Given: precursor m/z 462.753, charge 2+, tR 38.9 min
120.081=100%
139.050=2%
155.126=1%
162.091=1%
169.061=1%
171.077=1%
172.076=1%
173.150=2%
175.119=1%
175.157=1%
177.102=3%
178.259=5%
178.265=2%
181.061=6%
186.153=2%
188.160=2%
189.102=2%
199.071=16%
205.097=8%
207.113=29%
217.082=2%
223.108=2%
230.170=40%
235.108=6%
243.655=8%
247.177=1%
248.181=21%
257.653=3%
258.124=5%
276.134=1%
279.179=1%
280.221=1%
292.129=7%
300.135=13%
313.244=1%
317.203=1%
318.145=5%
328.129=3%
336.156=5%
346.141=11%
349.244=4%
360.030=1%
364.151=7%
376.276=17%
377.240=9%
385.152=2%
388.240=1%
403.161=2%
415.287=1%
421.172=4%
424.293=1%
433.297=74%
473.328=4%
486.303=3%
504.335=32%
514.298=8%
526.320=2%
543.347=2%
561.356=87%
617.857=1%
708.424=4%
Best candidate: [Acetyl]-SSFGAGK[TMT6plex]
ID confidence: 0.99
Modifications: acetylation on the N-terminus and a TMT 6/10/11-plex tag on K7
Chemical formula: C38[13C]4H66N9[15N]O13
Theoretical neutral mass: 923.4915 Da
Cleavages seen: 5 of 6
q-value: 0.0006
Protein's organism: Cricetulus griseus
Residues whose order the peaks leave open: S1-S2
Peak identities: Imm-F 120.081 | int FG-CO 177.102 | b2-H2O 199.071 | int FG 205.097 | int SF-CO 207.113 | b2 217.082 | cleaved tag 230.170 | int SF 235.108 | int FGA 276.134 | int SFG 292.129 | a3 336.156 | b3-H2O 346.141 | b3 364.151 | y1 376.276 | b4-H2O 403.161 | y2-H2O 415.287 | b4 421.172 | y2 433.297 | y3 504.335 | y4-H2O 543.347 | y4 561.356 | y5 708.424

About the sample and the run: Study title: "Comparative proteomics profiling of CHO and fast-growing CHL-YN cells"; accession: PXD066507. organism=Cricetulus griseus. The study compares the proteomes of antibody-producing Chinese hamster lung (CHL-YN) cells, antibody-producing CHO-K1 cells and Chinese hamster lung tissue. The aim is to find which features of the fast-growing CHL-YN host come from the tissue and which are unique to the cell line. Biological triplicates of each group were TMT10plex-labelled, pooled and fractionated into 24 fractions, so each run holds all groups. Experimental condition: tmt channels: CHO-K1-IgG cells, CHL-YN-IgG cells, lung tissue (triplicates); fraction: 23. Digestion was done with trypsin. The fragmentation method was HCD, and the measurements were made on Orbitrap Fusion Lumos.